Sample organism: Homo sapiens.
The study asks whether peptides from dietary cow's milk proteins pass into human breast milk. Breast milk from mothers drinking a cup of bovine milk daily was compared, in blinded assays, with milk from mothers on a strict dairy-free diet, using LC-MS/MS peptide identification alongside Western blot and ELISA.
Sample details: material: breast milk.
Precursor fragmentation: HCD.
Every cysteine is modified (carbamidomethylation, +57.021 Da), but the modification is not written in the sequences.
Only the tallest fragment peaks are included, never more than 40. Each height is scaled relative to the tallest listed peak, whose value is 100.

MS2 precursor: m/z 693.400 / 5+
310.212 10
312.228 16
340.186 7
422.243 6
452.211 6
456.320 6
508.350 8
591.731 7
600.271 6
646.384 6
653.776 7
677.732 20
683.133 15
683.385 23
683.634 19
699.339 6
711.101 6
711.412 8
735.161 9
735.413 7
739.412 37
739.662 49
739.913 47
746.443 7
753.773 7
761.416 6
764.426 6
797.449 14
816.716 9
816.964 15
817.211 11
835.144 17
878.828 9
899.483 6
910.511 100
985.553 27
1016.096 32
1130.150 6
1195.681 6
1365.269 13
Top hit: VVLPVPQPEIMEVPKAKDTVYTKGRVMPVLK at M+1, 90%
Monoisotopic mass: 3460.9554 Da | Share of listed intensity explained: 51% | Bonds covered: 10 of 30 | Source protein: Beta-casein (CSN2, P05814) | Organism: Homo sapiens | Precursor neutral mass: 3461.964 Da (M+1 peak)
Peaks accounted for:
- 456.320: y4
- 646.384: y11²⁺
- 746.443: y13²⁺
- 1016.096: y18²⁺
- 677.732: y18³⁺
- 1130.150: y20²⁺
- 753.773: y20³⁺
- 1195.681: y21²⁺
- 797.449: y21³⁺
- 835.144: y22³⁺
- 1365.269: y24²⁺
- 910.511: y24³⁺
- 985.553: y26³⁺
- 312.228: b3
- 508.350: b5
- 310.212: internal VLP
- 340.186: internal PEI
- 422.243: internal PVPQ
- 600.271: internal PEIME
- 699.339: internal PEIMEV